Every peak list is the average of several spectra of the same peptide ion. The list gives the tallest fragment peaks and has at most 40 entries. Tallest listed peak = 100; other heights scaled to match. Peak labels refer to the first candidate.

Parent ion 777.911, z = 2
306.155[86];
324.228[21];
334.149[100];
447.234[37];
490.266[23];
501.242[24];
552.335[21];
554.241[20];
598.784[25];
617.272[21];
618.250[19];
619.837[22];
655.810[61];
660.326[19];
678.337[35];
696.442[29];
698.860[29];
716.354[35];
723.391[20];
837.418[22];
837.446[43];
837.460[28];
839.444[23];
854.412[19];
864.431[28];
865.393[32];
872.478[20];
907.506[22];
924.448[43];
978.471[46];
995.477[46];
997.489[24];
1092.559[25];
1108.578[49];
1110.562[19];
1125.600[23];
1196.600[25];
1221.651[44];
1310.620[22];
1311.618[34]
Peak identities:
490.27	y(4)+
716.35	y(6)+ +PE
924.45	y(8)+ +AH
995.48	y(9)+ +A
1108.58	y(10)+ +L
1221.65	y(11)+ +I
334.15	b(2)+ +FW
447.23	b(3)+ +I
839.44	b(7)+
1196.60	b(10)+ +PEM
598.78	b(10)++
1310.62	b(11)+ +N
655.81	b(11)++
978.47	y(9)-NH3+
306.16	a(2)+
1311.62	b(11)+ isotope
Sequence: FWILAAHPEMNLL (0.99)
Modified residues: none | Calculated monoisotopic mass: 1553.8065 Da | Matched intensity: 54% | Bonds covered: 8 of 12 | Order not shown by the fragments: F1-W2, A6-H7, P8-E9

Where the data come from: In terms of species, the sample is from Zea mays. Fragmentation by CID.